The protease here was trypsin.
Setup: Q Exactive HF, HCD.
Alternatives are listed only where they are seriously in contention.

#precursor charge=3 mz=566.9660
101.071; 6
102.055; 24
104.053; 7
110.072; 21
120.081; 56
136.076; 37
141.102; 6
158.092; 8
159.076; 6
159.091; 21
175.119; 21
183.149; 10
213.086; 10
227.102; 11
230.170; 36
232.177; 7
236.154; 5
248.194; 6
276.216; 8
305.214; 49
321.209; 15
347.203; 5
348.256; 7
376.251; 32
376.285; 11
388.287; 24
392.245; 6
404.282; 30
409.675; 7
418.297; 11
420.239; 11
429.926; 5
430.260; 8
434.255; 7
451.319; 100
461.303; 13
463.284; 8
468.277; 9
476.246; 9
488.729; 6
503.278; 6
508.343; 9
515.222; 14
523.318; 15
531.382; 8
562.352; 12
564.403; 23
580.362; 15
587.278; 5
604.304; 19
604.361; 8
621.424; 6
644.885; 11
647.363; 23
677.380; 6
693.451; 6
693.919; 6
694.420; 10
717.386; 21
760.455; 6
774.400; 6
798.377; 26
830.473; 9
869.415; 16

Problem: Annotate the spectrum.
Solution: y1 = 175.119, y3 = 347.203, y4 = 476.246, y5 = 604.304, y6 = 717.386, y7 = 830.473, b1 = 376.251, b2 = 523.318, b4 = 798.377, b5 = 869.415, y1-NH3 = 158.092, y5-NH3 = 587.278, a1 = 348.256, Imm-Q = 101.071, Imm-E = 102.055, Imm-F = 120.081, whole tag = 305.214

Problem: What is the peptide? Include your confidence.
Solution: [TMTpro]-AFC[Carbamidomethyl]DALIQETAR, probability 99%

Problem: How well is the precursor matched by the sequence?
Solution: Referenced to the computed m/z of 566.9650, the error is +1.8 ppm.